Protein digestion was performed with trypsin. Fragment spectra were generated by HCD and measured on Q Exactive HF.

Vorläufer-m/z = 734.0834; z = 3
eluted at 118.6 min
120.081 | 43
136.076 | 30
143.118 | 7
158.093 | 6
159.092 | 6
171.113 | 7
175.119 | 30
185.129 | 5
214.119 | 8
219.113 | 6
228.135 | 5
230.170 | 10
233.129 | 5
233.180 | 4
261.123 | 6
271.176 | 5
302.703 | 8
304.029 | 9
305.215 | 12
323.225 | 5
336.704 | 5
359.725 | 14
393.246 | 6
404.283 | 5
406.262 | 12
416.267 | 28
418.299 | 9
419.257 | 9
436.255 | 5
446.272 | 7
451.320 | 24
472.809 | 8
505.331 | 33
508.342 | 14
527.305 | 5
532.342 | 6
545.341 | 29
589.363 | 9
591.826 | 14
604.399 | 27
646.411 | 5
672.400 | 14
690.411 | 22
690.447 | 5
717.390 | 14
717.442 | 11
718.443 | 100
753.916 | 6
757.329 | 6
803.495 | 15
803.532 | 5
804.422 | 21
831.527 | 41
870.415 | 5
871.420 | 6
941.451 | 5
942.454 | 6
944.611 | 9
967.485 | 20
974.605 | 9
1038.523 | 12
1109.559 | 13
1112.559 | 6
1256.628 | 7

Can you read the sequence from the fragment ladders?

Precursor (3+) at m/z 734.0834: neutral mass 2199.228 Da.

y series (read from the C-terminus; start 19.018, water plus a proton):
y1 175.119: +156.101 = R
y? 446.272: +271.153 = a gap, left open
y? 545.341: +99.069 = V
y? 717.390: +172.049 = possibly D + G
y? 804.422: +87.032 = S
y? 967.485: +163.063 = Y
y? 1038.523: +71.038 = A
y? 1109.559: +71.036 = A
y? 1256.628: +147.069 = F
From the final y ion to the full peptide (MH+): 943.61 = a gap, left open

b ions: N-terminus first, starting mass one proton (1.007):
b1 406.262: +405.255 = T with the terminal +304.21
b2 505.331: +99.069 = V
b3 604.399: +99.068 = V
b4 718.443: +114.044 = N
b5 831.527: +113.084 = L/I
b6 944.611: +113.084 = L/I

So far the sequence reads (tmtpro)-TVVNLLFAAYS[172.049 Da]V[271.153 Da]R, with masses in place of the unread parts. L = Leu or Ile.

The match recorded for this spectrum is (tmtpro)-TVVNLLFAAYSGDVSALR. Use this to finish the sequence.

172.049: GD, 172.048 by calculation
271.153: SAL, 271.153 by calculation
The whole peptide comes to 2199.222 Da, against 2199.228 measured.

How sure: very high, 99%
Ions assigned: 175.12 (y1), 446.27 (y4), 545.34 (y5), 717.39 (y7), 804.42 (y8), 967.49 (y9), 1038.52 (y10), 1109.56 (y11), 1256.63 (y12), 406.26 (b1), 505.33 (b2), 604.40 (b3), 718.44 (b4), 831.53 (b5), 944.61 (b6), 158.09 (y1-NH3), 271.18 (y2-NH3), 690.45 (a4), 803.53 (a5), 185.13 (int. AL), 214.12 (int. VN), 219.11 (int. FA), 228.14 (int. NL), 120.08 (immonium F), 136.08 (immonium Y), 305.22 (whole tag)